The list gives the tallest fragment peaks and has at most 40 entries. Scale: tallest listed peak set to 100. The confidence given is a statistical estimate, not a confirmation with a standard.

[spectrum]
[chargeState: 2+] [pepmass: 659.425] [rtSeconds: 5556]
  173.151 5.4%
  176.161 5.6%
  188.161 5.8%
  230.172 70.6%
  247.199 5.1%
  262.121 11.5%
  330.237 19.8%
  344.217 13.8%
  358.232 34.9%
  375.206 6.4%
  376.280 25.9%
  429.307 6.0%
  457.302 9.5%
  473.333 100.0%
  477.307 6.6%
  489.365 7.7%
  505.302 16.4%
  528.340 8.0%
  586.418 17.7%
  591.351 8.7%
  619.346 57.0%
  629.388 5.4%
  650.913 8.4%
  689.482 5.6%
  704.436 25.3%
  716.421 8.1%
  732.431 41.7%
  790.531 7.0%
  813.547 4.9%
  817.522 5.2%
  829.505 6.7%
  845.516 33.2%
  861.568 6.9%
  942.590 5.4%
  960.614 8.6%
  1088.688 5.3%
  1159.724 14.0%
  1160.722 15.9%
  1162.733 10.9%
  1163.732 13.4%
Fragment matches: cleaved tag (230.172) | int(FN) (262.121) | a1+ (330.237) | b1+ (358.232) | int(FNI) (375.206) | y1+ (376.280) | y2+ (473.333) | a2+ (477.307) | b2+ (505.302) | y3+ (586.418) | a3+ (591.351) | b3+ (619.346) | parent-NH3++ (650.913) | a4+ (704.436) | b4+ (732.431) | y5+ (813.547) | a5+ (817.522) | b5+ (845.516) | y6+ (960.614)
Top hit: (tmt)-QFNILPK(tmt), 0.99
Modifications: a TMT 6/10/11-plex tag on the N-terminus and a TMT 6/10/11-plex tag on K7
Backbone bonds with an ion: 6 of 6
Protein: Sigma54 specific transcriptional regulator, Fis family (Dhaf_4608, B8FXK8)
Residues: 539-545
Measured neutral mass: 1316.835 Da

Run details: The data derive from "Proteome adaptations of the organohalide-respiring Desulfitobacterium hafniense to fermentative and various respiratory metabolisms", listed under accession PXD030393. Species: Desulfitobacterium hafniense DCB-2. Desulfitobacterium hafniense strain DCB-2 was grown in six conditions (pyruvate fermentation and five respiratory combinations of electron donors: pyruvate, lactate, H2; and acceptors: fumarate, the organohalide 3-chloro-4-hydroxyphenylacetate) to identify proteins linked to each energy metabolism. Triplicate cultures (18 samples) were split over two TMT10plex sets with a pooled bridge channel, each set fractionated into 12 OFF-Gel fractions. Sample details: strain: DCB-2; material: cells; extract: OFF-Gel peptide fraction; fraction: 12. Protease for the digest: trypsin. The fragmentation method was HCD, and the measurements were made on Orbitrap Fusion Lumos.